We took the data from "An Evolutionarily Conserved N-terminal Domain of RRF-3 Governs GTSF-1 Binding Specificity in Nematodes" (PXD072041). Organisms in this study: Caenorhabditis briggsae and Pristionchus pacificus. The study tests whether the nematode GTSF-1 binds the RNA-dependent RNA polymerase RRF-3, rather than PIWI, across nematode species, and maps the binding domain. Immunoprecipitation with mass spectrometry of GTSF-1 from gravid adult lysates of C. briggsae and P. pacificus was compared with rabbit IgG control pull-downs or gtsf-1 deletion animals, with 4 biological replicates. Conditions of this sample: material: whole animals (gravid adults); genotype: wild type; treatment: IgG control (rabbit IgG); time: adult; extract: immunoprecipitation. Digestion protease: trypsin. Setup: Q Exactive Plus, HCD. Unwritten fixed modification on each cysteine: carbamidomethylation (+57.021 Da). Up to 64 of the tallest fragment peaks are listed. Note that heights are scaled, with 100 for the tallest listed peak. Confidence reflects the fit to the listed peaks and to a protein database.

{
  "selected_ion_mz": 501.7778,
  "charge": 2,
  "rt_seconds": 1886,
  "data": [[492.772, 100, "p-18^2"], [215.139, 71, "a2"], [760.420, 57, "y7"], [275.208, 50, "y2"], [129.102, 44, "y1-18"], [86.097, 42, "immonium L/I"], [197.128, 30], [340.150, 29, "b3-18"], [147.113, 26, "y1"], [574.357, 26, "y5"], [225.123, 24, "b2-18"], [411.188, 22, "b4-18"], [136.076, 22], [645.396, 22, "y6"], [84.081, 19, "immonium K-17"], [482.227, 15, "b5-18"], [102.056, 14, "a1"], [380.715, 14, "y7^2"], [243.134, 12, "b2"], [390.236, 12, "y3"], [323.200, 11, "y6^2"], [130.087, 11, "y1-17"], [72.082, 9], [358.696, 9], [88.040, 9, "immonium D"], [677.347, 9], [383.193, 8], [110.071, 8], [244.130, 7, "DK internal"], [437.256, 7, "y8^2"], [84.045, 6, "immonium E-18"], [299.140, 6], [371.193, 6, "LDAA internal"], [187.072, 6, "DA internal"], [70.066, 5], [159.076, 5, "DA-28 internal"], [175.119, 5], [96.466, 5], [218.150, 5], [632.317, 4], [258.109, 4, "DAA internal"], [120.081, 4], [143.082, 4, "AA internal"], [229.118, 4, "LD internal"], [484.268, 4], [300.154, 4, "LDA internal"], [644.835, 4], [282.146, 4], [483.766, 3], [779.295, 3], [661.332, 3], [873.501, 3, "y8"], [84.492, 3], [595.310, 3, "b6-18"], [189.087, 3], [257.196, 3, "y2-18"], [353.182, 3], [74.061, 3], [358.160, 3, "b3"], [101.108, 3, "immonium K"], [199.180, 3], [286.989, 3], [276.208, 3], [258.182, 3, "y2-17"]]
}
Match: ELDAALDKK 99%
Calculated mass: 1001.5393 Da; Error: +1.7 ppm; Explained intensity: 80%; Backbone bonds with an ion: 7 of 8; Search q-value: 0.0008; Measured neutral mass: 1001.541 Da